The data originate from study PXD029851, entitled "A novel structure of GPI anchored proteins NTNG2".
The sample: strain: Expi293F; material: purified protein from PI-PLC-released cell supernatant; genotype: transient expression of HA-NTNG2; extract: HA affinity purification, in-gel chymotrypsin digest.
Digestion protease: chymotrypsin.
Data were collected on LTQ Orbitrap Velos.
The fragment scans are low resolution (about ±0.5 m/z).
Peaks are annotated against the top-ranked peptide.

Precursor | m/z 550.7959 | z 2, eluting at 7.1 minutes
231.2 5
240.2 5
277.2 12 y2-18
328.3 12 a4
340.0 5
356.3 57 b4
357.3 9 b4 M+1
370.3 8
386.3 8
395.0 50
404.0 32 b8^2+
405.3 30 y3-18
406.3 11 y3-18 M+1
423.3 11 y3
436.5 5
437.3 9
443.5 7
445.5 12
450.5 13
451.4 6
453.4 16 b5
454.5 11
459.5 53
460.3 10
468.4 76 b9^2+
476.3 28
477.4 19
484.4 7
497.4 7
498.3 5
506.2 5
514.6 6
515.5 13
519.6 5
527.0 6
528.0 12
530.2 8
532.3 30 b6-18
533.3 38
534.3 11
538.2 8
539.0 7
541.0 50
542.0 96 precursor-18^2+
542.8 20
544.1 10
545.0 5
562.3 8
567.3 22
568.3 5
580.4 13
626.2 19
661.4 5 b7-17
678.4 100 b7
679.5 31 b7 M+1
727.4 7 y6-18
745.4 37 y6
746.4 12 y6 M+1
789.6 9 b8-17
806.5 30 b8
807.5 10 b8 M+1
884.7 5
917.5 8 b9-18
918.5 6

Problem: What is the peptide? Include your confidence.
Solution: RGAAPPKQEF
Estimated probability: 99%

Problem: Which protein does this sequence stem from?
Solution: Metalloproteinase inhibitor 2 (TIMP2, P16035), residues 205 to 214.

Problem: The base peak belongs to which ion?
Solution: m/z 678.4, ion b7, the first 7 residues (RGAAPPK), charge 1+.